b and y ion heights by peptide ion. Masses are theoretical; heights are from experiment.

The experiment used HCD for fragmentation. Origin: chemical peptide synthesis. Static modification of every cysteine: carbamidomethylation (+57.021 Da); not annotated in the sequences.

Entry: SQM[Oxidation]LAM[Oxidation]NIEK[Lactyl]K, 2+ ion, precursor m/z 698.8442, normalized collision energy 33
147.113 39 y1
216.098 100 b2
347.229 75 y2
363.133 61 b3
425.721 2 y6²⁺
476.217 8 b4
476.271 38 y3
547.254 8 b5
589.356 17 y4
591.299 10 y9²⁺
694.290 4 b6
703.398 36 y5
850.434 49 y6
921.471 90 y7
1034.555 54 y8
1181.590 40 y9
1250.576 4 b10

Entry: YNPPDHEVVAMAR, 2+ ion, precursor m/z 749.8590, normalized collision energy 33
175.119 4 y1
246.156 1 y2
278.114 10 b2
375.166 1 b3
377.197 1 y3
448.234 3 y4
456.740 5 y8²⁺
514.253 2 y9²⁺
547.302 4 y5
562.779 19 y10²⁺
611.306 100 y11²⁺
646.370 6 y6
668.327 3 y12²⁺
775.413 7 y7
912.472 11 y8
1027.499 6 y9
1124.552 19 y10
1221.604 12 y11

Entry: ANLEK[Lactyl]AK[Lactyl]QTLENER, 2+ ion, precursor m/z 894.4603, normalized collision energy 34
175.119 28 y1
186.087 50 b2
299.171 20 b3
304.162 7 y2
418.204 27 y3
428.214 11 b4
547.247 22 y4
628.330 8 b5
660.331 22 y5
680.857 2 y10²⁺
699.367 7 b6
761.379 44 y6
889.437 50 y7
1027.542 2 b8
1089.553 67 y8
1128.589 3 b9
1160.591 100 y9
1360.707 52 y10
1489.749 29 y11
1602.833 3 y12

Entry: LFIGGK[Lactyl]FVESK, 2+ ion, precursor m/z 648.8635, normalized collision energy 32
147.113 35 y1
234.145 22 y2
261.160 100 b2
305.166 5 y5²⁺
363.187 11 y3
374.244 4 b3
431.265 1 b4
462.245 17 y8²⁺
518.787 13 y9²⁺
609.324 11 y5
809.440 1 y6
866.462 12 y7
923.483 80 y8
1036.567 37 y9
1063.582 3 b9
1183.636 7 y10